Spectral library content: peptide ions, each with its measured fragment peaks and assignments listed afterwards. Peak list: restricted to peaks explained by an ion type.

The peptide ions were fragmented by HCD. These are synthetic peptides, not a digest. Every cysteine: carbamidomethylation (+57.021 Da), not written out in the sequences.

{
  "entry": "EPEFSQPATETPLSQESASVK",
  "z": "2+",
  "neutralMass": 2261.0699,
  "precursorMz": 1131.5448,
  "mz": [102.0542,120.0801,147.1121,199.1076,209.0907,227.0999,277.1161,338.1348,363.1645,374.1693,485.1988,491.2832,572.2342,620.3203,700.2927,718.3012,835.4114,1045.5598,1146.5895,1275.6422,1376.6864,1526.7665,1527.7448,1544.7717],
  "intensity": [21,19,11,12,20,11,12,100,12,17,28,17,35,20,13,17,23,80,31,12,17,12,13,96],
  "annotation": ["a1","imm F","y1","a2","b2-H2O","b2","int EF","b3-H2O","int FSQ","int PEF","b4-H2O","y5","b5-H2O","y6","b6-H2O","b6","y8","y10","y11","y12","y13","y15-H2O","y15-NH3","y15"]
}
Confidence: near certain

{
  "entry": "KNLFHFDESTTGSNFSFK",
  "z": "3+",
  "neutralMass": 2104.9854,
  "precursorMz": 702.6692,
  "mz": [110.0715,120.0809,129.1024,130.0864,147.1130,159.0758,200.1391,202.0826,207.1122,226.1188,228.1347,234.1226,235.1063,257.1386,262.1185,263.1031,285.1344,294.1815,339.2025,381.2126,398.2160,400.1619,443.2198,451.7302,486.2669,503.2989,512.2628,516.2543,528.2834,529.2028,547.2297,623.3309,640.3583,642.3238,729.3553,786.3792,885.4271,887.4214,988.4780,1075.5055],
  "intensity": [59,100,81,23,33,7,11,8,14,14,9,9,12,10,6,6,27,22,10,27,11,15,13,13,10,10,8,5,21,6,10,7,27,11,10,31,6,20,8,5],
  "annotation": ["imm H","imm F","y1-H2O","y1-NH3","y1","int TG","int NL-CO","int SN","int FS-CO","b2-NH3","int NL","int NF-CO","int FS","int FH-CO","int NF","int FD","int FH","y2","b3-NH3","y3","int LFH","int HFD","b7-NH3 2+","b7 2+","b4-NH3","b4","int NLFH","b8 2+","y4","int HFDE","int FHFD","b5-NH3","b5","y5","y6","y7","b7-NH3","y8","y9","y10"]
}
Confidence: near certain

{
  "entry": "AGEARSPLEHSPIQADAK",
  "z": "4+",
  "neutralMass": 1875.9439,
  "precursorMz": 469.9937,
  "mz": [110.0714,129.0659,129.1023,130.0865,147.1131,200.1391,201.1235,218.1501,242.1495,333.1764,404.2141,475.2421,514.2685,515.2430,524.7606,532.2736,559.2668,568.2792,572.2853,583.6310,602.6441,616.8018,645.3527,673.3519,725.3882,742.4118,829.4402,911.4641],
  "intensity": [94,21,100,28,42,12,11,74,12,14,26,18,13,22,16,26,19,28,11,29,26,14,11,21,12,64,30,16],
  "annotation": ["imm H","b2","y1-H2O","y1-NH3","y1","y2-H2O","y2-NH3","y2","int IQ","y3","y4","y9-NH3 2+","y5-H2O","y5-NH3","b10 2+","y5","b11-H2O 2+","b11 2+","b6","y16 3+","y17 3+","b12 2+","y6","b13 2+","y7-NH3","y7","y8","b9"]
}
Confidence: near certain

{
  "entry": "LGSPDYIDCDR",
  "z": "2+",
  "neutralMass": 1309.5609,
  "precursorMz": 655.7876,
  "mz": [171.1130,175.1194,213.0872,258.1448,282.1086,300.1186,450.1774,452.2127,470.2240,489.2369,518.2164,527.2190,561.7301,565.2037,570.7349,590.2377,599.2448,615.2767,633.2896,646.7826,678.2880,728.3625,746.3740,841.3512,861.4000,956.3787,1053.4313,1136.4607,1140.4644,1197.4833],
  "intensity": [7,2,2,12,4,1,5,1,3,1,1,100,34,17,42,2,4,2,6,43,14,2,4,12,2,6,21,1,3,6],
  "annotation": ["b2","y1","int PD","b3","int SPD-H2O","int SPD","y3","b5-H2O","b5","int PDYI","y8-H2O 2+","y8 2+","y9-H2O 2+","y4","y9 2+","y10-H2O 2+","y10 2+","b6-H2O","b6","p-H2O 2+","y5","b7-H2O","b7","y6","b8","y7","y8","b10","y9","y10"]
}
Confidence: near certain

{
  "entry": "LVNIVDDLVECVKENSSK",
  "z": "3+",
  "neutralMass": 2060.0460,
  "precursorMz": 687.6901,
  "mz": [129.1022,147.1130,185.1649,200.1395,201.1234,213.1599,214.1186,228.1344,229.1179,234.1454,321.1765,327.2028,330.1295,342.2020,344.1454,412.2918,435.2204,440.2872,443.2140,457.2287,540.7559,564.2626,590.2872,646.8306,692.3582,704.3436,761.8566,769.4070,791.4271,811.3919,867.9335,916.4403,924.9550,951.4568,1062.4895,1080.4993,1179.5691,1292.6515,1407.6744,1522.7130,1621.7703],
  "intensity": [6,5,100,58,30,44,9,29,22,5,6,62,19,4,12,10,10,7,20,5,5,12,9,11,19,13,29,4,9,55,10,6,23,19,6,37,19,5,5,11,6],
  "annotation": ["y1-H2O","y1","a2","int NI-CO","int DL-CO","b2","int VN","int NI","int DL","y2","y3","b3","int VDD","int LVE","int DDL","a4","y4","b4","int IVDD","int DLVE","y9 2+","y5","y10 2+","y11 2+","y6","y12 2+","y13 2+","b7","y7","y14 2+","y15 2+","y16-NH3 2+","y16 2+","y8","y9-H2O","y9","y10","y11","y12","y13","y14"]
}
Confidence: near certain